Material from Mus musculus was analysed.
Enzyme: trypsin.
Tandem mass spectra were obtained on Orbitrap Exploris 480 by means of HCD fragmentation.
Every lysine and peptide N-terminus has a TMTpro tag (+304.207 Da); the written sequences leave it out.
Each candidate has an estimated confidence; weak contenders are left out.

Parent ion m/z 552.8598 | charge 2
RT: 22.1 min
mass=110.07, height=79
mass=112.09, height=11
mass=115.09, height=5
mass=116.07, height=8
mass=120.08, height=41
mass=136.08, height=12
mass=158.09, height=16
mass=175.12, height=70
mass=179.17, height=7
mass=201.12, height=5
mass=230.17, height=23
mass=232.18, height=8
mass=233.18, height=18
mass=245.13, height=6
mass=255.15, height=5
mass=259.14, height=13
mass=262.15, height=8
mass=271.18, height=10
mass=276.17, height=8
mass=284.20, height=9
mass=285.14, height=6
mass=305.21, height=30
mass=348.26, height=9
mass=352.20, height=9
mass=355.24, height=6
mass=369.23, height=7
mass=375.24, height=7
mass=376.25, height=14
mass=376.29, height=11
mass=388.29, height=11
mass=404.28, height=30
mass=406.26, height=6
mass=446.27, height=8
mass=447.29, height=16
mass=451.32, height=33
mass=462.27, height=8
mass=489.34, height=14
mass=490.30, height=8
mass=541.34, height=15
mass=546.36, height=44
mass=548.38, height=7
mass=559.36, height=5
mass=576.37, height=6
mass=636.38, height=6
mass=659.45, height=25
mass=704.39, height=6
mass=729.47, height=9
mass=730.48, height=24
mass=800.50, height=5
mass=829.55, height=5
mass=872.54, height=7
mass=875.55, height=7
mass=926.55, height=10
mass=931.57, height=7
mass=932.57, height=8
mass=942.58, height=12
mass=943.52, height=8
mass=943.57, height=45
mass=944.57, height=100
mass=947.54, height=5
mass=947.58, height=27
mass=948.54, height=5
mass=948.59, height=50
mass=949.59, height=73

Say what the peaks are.
| m/z | ion |
|---|---|
| 175.12 | y1 |
| 276.17 | y2 |
| 375.24 | y3 |
| 446.27 | y4 |
| 559.36 | y5 |
| 729.47 | y7 |
| 376.25 | b1 |
| 447.29 | b2 |
| 546.36 | b3 |
| 659.45 | b4 |
| 730.48 | b5 |
| 829.55 | b6 |
| 158.09 | y1-NH3 |
| 259.14 | y2-NH3 |
| 541.34 | y5-H2O |
| 271.18 | y5-H2O++ |
| 348.26 | a1 |
| 284.20 | AVI internal |
| 355.24 | AVIA internal |
| 112.09 | imm R-NH3 |
| 305.21 | tag ion |

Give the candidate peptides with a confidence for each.
AAVIAVTR (confidence 99%)